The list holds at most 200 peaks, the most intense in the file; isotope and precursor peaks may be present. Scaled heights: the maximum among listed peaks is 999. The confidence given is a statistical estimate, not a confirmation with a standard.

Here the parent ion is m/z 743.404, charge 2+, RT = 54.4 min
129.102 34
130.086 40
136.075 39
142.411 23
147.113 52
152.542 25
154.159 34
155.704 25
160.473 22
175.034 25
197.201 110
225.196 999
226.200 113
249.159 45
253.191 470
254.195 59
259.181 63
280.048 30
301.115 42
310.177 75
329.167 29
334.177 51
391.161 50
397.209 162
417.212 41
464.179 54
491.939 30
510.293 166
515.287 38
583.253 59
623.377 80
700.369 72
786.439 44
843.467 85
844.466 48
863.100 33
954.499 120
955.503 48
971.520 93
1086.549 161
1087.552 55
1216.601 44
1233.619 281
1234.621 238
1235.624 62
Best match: [Delta:H(2)C(2)]-ILFDQGYILSYK
Reliability: 0.80
Not ruled out: none in contention
Observed mass: 1484.793 Da
Assignments: y1-H2O at 129.102, y1-NH3 at 130.086, imm. Y at 136.075, y1 at 147.113, a2 at 225.196, a2 iso1 at 226.200, b2 at 253.191, b2 iso1 at 254.195, internal DQG at 301.115, y2 at 310.177, internal GYI at 334.177, internal FDQ at 391.161, y3 at 397.209, internal DQGY at 464.179, y4 at 510.293, b4 at 515.287, y5 at 623.377, b6 at 700.369, y6 at 786.439, y7 at 843.467, y7 iso1 at 844.466, y8-NH3 at 954.499, y8-NH3 iso1 at 955.503, y8 at 971.520, y9 at 1086.549, y9 iso1 at 1087.552, y10-NH3 at 1216.601, y10 at 1233.619, y10 iso1 at 1234.621, y10 iso2 at 1235.624

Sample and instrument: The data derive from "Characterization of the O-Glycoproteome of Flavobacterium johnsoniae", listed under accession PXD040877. The sample is from Flavobacterium johnsoniae UW101. Sample details: strain: UW101; extract: SDS-PAGE gel bands, trypsin digest. Protease: trypsin. Instrument = Orbitrap Fusion Lumos.